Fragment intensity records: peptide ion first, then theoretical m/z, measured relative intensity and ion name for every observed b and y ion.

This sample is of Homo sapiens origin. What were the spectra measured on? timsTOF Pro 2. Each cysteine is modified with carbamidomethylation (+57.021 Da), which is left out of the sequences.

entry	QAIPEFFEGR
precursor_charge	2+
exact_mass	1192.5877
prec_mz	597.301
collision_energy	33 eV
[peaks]
(313.1870, 28.2) b3+
(361.1830, 22.8) y3+
(410.2398, 23.8) b4+
(508.2514, 29.2) y4+
(655.3198, 21.5) y5+
(784.3624, 18.6) y6+
(881.4152, 100.0) y7+
(994.4993, 30.9) y8+
$$$$

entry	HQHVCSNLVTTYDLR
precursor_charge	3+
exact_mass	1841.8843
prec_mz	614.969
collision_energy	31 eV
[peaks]
(266.1248, 31.2) b2+
(375.1610, 38.6) b6++
(384.6980, 17.9) y6++
(403.1837, 12.6) b3+
(403.2299, 53.0) y3+
(432.1825, 46.0) b7++
(488.7245, 43.1) b8++
(502.2521, 20.0) b4+
(566.2933, 30.7) y4+
(662.2827, 13.9) b5+
(667.3409, 39.0) y5+
(749.3148, 16.8) b6+
(768.3887, 100.0) y6+
(863.3577, 21.1) b7+
(867.4570, 14.4) y7+
(976.4418, 21.1) b8+
(1075.5101, 17.4) b9+
(1341.6467, 11.3) y11+
$$$$

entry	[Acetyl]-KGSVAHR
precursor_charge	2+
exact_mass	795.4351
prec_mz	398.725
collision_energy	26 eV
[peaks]
(312.1779, 100.0) y2+
(383.2150, 83.0) y3+
(414.2347, 70.1) b4+
(482.2834, 94.6) y4+
(569.3154, 100.0) y5+
(626.3369, 71.4) y6+
$$$$

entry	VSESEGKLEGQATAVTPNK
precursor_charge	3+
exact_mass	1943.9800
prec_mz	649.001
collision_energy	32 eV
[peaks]
(316.1503, 40.9) b3+
(358.2085, 74.1) y3+
(459.2562, 79.5) y4+
(465.2562, 52.3) y9++
(532.2249, 97.3) b5+
(558.3246, 48.6) y5+
(572.7776, 73.2) b11++
(608.2962, 52.3) b12++
(629.3617, 20.0) y6+
(707.3884, 100.0) y14++
(730.4094, 36.8) y7+
(771.9097, 55.9) y15++
(801.4465, 50.0) y8+
(815.4258, 85.9) y16++
(879.9471, 63.2) y17++
(923.4631, 78.2) y18++
(959.4680, 48.6) b9+
(986.5266, 43.2) y10+
(1016.4895, 65.5) b10+
$$$$